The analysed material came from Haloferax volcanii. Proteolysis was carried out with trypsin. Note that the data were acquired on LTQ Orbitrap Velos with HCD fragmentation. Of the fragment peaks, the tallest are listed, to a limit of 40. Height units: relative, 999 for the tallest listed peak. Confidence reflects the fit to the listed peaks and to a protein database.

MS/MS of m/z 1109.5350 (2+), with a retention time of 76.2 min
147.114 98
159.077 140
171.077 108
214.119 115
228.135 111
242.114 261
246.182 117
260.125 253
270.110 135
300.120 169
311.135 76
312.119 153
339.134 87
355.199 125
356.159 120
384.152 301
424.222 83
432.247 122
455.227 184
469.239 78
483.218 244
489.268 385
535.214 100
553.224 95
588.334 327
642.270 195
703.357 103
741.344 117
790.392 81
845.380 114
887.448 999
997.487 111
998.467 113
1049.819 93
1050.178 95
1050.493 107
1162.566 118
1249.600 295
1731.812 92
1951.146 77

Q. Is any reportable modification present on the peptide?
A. None to report.

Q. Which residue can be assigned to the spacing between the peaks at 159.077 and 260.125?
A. A gap of 101.048 fits threonine (T), residue mass 101.048.

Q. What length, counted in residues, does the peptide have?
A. 22 residues in total.

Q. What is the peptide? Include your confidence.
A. TGTLNPGDNVSFQPSDVGGEVK
Match confidence: 99%
Other contenders: none

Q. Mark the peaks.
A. {"147.114": "y(1)", "159.077": "b(2)", "214.119": "int. NV", "228.135": "int. LN", "242.114": "b(3)-H2O", "246.182": "y(2)", "260.125": "b(3)", "270.110": "int. PGD", "300.120": "int. PSD", "355.199": "b(4)-H2O", "384.152": "int. NPGD", "432.247": "y(4)", "469.239": "b(5)-H2O", "483.218": "int. PGDNV", "489.268": "y(5)", "588.334": "y(6)", "703.357": "y(7)", "790.392": "y(8)", "887.448": "y(9)", "997.487": "y(10)-H2O", "998.467": "y(10)-NH3", "1050.493": "y(21)-NH3 2+", "1162.566": "y(11)", "1249.600": "y(12)", "1731.812": "y(17)"}

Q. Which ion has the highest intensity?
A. m/z 887.448 corresponds to y(9), i.e. the last 9 residues (PSDVGGEVK), charge 1+.

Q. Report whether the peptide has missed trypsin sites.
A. Zero missed sites.

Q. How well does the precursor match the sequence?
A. Calculated m/z 1109.5348 implies an error of +0.2 ppm.